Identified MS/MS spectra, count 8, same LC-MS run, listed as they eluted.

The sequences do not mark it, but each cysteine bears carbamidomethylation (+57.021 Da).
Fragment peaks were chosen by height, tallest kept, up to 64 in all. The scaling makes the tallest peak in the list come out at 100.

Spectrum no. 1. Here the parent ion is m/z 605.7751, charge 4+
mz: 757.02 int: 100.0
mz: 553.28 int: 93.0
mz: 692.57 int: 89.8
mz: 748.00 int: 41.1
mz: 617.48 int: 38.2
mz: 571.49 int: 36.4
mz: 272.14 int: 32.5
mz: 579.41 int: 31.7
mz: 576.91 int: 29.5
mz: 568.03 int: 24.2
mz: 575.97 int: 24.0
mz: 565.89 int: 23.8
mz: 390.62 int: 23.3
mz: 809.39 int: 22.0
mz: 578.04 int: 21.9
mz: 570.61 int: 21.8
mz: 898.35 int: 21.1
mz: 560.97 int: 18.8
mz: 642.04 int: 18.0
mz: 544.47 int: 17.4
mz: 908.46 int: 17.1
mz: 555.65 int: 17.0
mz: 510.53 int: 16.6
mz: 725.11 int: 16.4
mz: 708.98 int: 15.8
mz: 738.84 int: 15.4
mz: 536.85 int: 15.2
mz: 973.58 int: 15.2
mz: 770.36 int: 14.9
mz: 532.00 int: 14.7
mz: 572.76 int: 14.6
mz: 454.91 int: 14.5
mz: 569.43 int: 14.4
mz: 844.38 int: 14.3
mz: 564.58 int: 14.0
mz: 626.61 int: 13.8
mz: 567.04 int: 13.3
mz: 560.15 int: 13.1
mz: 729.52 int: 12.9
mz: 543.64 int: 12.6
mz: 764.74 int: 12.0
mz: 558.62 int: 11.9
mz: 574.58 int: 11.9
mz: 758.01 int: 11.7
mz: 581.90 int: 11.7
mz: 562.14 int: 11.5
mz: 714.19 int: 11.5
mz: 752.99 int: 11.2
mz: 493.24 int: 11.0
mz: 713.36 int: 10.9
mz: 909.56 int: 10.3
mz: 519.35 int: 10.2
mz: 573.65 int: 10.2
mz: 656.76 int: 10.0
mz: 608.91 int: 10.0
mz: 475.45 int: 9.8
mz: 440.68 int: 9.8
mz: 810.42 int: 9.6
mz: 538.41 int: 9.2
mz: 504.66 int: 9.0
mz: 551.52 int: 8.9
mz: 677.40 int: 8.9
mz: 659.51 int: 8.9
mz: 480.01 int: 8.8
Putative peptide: KYSNSDNVETIPNSGHM(+15.99)EEPR
Posterior probability: 0.99
Lower-ranked matches: none found
Backbone bonds with an ion: 8 of 20
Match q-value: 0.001
Peak assignments: y2 (272.14) | y5 (677.40) | y11 2+ (642.04) | y12 2+ (692.57) | y13 2+ (757.02) | b4 (493.24) | b7 (809.39) | b8 (908.46) | b8 2+ (454.91) | b9 2+ (519.35) | b11 2+ (626.61) | y13-H2O 2+ (748.00) | b11-H2O 2+ (617.48) | b7 M+1 (810.42) | b8 M+1 (909.56)

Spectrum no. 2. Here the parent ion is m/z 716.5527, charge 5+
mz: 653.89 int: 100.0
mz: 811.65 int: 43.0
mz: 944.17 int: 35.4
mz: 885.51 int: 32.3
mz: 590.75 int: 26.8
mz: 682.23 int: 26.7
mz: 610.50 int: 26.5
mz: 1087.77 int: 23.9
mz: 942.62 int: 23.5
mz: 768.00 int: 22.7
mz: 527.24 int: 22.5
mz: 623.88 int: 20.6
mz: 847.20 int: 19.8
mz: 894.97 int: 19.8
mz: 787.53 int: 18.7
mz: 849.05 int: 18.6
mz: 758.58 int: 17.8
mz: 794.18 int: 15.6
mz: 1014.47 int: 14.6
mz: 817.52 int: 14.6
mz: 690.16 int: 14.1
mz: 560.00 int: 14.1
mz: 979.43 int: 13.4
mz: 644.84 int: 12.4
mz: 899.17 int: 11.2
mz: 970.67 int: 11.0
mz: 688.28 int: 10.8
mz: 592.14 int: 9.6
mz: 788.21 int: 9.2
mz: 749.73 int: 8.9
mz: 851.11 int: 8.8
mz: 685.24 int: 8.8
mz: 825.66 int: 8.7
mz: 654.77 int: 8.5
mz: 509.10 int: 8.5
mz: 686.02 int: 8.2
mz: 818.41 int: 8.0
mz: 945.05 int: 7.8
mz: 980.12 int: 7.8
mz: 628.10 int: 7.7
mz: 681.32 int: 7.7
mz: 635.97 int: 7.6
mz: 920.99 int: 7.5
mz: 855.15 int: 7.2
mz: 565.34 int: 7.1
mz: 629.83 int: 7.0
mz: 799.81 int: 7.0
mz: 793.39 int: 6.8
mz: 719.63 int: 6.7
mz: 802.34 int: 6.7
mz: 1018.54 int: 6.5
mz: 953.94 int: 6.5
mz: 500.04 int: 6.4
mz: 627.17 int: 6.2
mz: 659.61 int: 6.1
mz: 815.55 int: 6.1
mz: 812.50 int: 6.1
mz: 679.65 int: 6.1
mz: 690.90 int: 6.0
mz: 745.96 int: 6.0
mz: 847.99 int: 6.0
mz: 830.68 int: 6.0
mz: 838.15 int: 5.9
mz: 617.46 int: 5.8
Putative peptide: ARLGEASDSELADADKASVASEVSTTSSTSKPPTGR
Posterior probability: 0.90
Lower-ranked matches: none found
Backbone bonds with an ion: 9 of 35
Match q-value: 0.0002
Peak assignments: y11 2+ (560.00) | y12 2+ (610.50) | y13 2+ (653.89) | y15 2+ (768.00) | y17 2+ (847.20) | b7 (685.24) | b17 2+ (851.11) | b19 2+ (944.17) | b20 2+ (979.43) | b22 2+ (1087.77) | b23 3+ (758.58) | b18-H2O 2+ (885.51) | b20-H2O 2+ (970.67) | y5 or b5 (527.24) | y16 2+ or y25-H2O 3+ (811.65)

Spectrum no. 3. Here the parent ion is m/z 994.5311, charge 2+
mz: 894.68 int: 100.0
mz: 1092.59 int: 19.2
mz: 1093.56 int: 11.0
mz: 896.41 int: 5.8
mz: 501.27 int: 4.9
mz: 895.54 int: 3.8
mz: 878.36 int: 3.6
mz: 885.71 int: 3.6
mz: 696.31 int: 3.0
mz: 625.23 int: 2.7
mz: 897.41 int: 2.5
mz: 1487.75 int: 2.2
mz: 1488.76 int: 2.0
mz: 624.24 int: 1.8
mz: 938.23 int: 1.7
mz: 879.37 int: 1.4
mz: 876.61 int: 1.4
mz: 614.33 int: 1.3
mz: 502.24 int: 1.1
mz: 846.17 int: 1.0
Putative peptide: LSPPGGSGSGVPGGGPLLPTAGR
Posterior probability: 0.90
Lower-ranked matches: none found
Backbone bonds with an ion: 4 of 22
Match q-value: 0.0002
Peak assignments: y5 (501.27) | y6 (614.33) | y12 (1092.59) | y21 2+ (894.68) | b11 (896.41) | b18 (1487.75) | b11-H2O (878.36) | a8 (625.23) | y5 M+1 (502.24) | b11 M+1 (897.41) | y12 M+1 (1093.56) | b18 M+1 (1488.76)

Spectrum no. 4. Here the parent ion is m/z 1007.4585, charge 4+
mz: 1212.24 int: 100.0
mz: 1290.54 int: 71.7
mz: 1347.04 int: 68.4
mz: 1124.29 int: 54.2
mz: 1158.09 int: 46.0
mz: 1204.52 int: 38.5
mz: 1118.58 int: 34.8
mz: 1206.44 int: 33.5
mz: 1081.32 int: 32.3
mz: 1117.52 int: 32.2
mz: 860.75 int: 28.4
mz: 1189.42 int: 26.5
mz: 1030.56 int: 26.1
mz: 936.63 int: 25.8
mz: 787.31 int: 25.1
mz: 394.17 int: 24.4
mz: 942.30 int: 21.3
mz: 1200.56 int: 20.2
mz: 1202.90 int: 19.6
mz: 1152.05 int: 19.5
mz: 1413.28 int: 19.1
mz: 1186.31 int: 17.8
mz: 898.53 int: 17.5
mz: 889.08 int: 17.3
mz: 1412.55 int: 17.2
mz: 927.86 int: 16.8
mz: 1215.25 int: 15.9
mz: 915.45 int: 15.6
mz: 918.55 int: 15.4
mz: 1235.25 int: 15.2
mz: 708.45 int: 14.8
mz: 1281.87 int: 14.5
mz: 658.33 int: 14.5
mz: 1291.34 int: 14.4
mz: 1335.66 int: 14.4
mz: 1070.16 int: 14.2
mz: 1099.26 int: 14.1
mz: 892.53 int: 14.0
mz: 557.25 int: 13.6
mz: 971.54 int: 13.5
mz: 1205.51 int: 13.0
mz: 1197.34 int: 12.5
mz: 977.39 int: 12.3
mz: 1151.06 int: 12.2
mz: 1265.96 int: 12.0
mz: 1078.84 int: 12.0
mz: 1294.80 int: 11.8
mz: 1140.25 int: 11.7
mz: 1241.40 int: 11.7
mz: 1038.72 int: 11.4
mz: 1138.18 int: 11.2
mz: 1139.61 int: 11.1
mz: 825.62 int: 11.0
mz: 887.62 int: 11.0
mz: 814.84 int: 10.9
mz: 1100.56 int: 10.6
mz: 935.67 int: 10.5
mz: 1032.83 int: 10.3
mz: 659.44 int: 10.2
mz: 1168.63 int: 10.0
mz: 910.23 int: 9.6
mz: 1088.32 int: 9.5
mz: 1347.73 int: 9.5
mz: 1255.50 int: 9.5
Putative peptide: IRQPSIDLTDDDQTSSVPHSAISDIMSSDQETYSCK
Posterior probability: 0.90
Lower-ranked matches: none found
Backbone bonds with an ion: 13 of 35
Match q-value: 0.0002
Peak assignments: y3 (394.17) | y4 (557.25) | y5 (658.33) | y6 (787.31) | y7 (915.45) | y9 (1117.52) | y10 (1204.52) | y11 (1335.66) | y19 2+ (1078.84) | y22 2+ (1215.25) | b10 (1139.61) | b17 2+ (936.63) | b22 2+ (1189.42) | b24 2+ (1290.54) | b25 2+ (1347.04) | b26 2+ (1412.55) | b30 3+ (1081.32) | b33 3+ (1212.24) | b31 3+ or b21-NH3 2+ (1124.29) | y10 M+1 (1205.51)

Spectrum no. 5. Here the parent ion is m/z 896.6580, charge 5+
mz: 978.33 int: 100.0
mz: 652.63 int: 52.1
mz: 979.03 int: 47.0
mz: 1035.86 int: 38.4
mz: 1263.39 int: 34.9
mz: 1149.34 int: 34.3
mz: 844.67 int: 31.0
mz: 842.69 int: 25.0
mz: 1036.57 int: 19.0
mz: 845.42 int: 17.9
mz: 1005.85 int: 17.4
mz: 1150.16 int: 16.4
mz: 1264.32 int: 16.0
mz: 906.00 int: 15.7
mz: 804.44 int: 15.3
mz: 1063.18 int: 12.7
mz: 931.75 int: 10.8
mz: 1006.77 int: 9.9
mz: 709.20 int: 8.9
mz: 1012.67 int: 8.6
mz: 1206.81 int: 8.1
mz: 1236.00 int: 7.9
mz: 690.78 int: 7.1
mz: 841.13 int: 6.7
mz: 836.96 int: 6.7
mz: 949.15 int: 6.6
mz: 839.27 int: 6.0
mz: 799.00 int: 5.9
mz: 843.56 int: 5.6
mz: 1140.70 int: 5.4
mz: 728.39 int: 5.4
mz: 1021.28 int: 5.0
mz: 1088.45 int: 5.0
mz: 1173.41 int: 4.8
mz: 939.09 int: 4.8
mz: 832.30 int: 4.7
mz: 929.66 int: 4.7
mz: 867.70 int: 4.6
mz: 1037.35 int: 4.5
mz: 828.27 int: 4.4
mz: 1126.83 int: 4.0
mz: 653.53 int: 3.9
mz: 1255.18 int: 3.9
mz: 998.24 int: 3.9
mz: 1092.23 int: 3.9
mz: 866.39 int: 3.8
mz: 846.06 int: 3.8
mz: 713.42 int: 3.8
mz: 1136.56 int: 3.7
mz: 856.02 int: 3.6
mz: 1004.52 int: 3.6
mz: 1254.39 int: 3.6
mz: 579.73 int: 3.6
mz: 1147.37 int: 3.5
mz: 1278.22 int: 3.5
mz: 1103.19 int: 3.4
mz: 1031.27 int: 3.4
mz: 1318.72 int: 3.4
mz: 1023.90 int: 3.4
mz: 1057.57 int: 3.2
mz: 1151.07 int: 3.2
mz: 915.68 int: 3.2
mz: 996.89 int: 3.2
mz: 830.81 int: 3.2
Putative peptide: FLELSKEDELHPELESLDGDLDPGLPSTEDVILKTEQVTK
Posterior probability: 0.90
Lower-ranked matches: none found
Backbone bonds with an ion: 6 of 39
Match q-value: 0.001
Peak assignments: y15 2+ (844.67) | y18 2+ (978.33) | y19 2+ (1035.86) | b17 2+ (1005.85) | b18 2+ (1063.18) | b20 2+ (1149.34) | b21 3+ (804.44) | b22 2+ (1263.39) | b22 3+ (842.69) | b25 3+ (931.75)

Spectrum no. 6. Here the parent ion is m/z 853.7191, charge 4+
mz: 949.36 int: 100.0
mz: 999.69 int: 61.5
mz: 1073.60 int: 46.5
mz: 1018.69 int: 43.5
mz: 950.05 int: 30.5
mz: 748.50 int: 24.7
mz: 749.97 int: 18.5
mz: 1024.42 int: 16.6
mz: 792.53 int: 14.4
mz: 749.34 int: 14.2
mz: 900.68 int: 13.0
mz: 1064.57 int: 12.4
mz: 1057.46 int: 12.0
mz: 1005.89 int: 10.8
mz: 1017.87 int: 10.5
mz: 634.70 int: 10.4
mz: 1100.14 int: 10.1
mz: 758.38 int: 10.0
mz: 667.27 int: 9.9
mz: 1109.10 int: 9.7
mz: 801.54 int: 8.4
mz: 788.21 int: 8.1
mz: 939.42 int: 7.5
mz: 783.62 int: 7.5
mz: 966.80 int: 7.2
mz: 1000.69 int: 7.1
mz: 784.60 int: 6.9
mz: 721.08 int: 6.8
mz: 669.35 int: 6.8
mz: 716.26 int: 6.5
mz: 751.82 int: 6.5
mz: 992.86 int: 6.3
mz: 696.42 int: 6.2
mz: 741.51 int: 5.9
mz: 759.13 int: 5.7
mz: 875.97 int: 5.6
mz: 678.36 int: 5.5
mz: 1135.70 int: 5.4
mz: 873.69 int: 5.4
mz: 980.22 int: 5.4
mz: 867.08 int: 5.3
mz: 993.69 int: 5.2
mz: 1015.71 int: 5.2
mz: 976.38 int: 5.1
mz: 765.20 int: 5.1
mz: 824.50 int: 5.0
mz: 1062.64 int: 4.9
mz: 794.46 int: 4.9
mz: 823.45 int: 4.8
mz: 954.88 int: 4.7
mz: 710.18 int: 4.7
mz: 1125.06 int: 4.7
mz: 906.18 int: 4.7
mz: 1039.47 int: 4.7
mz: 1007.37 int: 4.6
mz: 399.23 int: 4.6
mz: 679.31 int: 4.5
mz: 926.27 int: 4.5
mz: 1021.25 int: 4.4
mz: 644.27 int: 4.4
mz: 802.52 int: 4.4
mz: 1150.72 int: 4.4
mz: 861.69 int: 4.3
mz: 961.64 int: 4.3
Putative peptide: DLLGPTVSLTQAAFTPVPVDTSQIVLPPHLER
Posterior probability: 0.90
Lower-ranked matches: none found
Backbone bonds with an ion: 11 of 31
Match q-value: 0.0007
Peak assignments: y6 (748.50) | y7 (861.69) | y9 (1073.60) | y16 2+ (900.68) | y17 2+ (949.36) | y18 2+ (999.69) | y20 2+ (1109.10) | y29 3+ (1024.42) | b7 (696.42) | b8 (783.62) | b13 2+ (634.70) | y6 M+1 (749.34)

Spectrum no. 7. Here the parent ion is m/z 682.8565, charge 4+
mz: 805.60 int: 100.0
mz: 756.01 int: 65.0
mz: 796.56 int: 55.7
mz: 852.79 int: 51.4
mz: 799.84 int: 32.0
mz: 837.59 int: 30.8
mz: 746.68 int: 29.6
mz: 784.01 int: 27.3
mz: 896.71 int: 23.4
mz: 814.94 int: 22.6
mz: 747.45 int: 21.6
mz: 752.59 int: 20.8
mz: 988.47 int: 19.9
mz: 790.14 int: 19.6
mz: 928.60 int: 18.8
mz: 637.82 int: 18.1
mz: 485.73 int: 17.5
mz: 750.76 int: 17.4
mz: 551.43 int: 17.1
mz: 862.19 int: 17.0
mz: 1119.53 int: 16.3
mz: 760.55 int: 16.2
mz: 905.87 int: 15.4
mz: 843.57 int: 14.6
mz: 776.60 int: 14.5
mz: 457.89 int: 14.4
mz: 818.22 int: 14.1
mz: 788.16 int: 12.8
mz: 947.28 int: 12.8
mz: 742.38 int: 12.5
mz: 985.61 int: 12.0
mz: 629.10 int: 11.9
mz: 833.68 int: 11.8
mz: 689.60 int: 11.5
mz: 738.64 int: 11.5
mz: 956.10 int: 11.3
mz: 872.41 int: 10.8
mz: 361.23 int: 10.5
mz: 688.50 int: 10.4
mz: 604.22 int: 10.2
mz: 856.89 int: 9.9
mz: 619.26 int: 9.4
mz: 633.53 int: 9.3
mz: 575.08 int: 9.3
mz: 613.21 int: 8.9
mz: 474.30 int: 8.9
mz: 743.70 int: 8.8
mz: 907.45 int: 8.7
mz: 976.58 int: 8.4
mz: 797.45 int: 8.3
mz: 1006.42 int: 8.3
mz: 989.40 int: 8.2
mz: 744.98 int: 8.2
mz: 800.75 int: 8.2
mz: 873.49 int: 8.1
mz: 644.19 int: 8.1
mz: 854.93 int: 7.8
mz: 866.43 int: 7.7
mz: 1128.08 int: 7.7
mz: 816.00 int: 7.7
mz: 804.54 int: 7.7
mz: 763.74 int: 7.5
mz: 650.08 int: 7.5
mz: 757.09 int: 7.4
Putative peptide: ISLFGNDATSIVNCLHILGQTLDAR
Posterior probability: 0.99
Lower-ranked matches: none found
Backbone bonds with an ion: 9 of 24
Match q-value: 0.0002
Peak assignments: y3 (361.23) | y4 (474.30) | y7 (760.55) | y13 2+ (756.01) | y14 2+ (805.60) | y15 2+ (862.19) | y16 2+ (905.87) | y17 2+ (956.10) | b10 (1006.42) | b11 (1119.53) | b17 2+ (928.60) | b21 2+ (1128.08) | y14-H2O 2+ (796.56) | b10-H2O (988.47) | b10-H2O M+1 (989.40)

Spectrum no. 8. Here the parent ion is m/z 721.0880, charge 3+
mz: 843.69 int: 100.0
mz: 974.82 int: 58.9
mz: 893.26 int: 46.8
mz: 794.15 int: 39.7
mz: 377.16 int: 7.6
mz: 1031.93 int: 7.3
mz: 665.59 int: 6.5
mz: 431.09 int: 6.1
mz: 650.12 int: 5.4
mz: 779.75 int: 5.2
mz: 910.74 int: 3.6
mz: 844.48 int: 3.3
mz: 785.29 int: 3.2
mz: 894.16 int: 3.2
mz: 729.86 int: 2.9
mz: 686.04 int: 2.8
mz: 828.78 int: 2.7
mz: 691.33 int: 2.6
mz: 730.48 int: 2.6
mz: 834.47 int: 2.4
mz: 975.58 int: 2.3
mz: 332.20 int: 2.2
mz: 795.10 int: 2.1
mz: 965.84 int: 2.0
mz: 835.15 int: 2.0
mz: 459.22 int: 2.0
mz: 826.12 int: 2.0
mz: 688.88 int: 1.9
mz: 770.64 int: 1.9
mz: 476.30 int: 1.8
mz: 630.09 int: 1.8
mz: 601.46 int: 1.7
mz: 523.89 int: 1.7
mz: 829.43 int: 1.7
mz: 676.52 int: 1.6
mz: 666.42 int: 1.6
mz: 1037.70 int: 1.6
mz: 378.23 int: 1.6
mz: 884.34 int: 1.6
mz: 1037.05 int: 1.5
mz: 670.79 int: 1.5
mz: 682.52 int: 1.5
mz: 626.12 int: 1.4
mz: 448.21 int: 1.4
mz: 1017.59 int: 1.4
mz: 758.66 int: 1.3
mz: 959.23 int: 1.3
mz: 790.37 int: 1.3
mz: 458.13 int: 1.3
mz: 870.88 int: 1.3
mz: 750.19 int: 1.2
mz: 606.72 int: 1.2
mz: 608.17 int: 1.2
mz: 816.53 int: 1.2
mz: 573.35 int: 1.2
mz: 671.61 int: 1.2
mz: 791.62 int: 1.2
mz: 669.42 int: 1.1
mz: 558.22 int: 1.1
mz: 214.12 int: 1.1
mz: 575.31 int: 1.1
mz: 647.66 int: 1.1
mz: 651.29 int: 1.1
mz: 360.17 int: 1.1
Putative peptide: VNYVVQEAIVVIRDIFRK
Posterior probability: 0.99
Lower-ranked matches: none found
Backbone bonds with an ion: 8 of 17
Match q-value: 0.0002
Peak assignments: y6 (834.47) | y11 2+ (665.59) | y12 2+ (729.86) | y13 2+ (794.15) | y14 2+ (843.69) | y15 2+ (893.26) | y16 2+ (974.82) | y16 3+ (650.12) | y17 2+ (1031.93) | b3 (377.16) | b4-NH3 (459.22) | b3 M+1 (378.23)

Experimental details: Species listed for the study: Mus musculus and Rattus norvegicus. Multi-epitope affinity purifications with many antibodies against synaptic proteins, using solubilized mouse brain membranes, were analysed by label-free MS to map trans-synaptic protein networks; IgG and target-knockout APs serve as negative controls. Knockdown of the tetraspanin T178B in cultured neurons tested its role in the Neurexin-T178-PTPR core module. Conditions of this sample: material: brain membrane fraction; treatment: affinity purification with anti-GBRG2; method: Orbitrap Elite, CID top10. The peptides come from proteins digested with trypsin. Fragment tolerance: 0.5 m/z.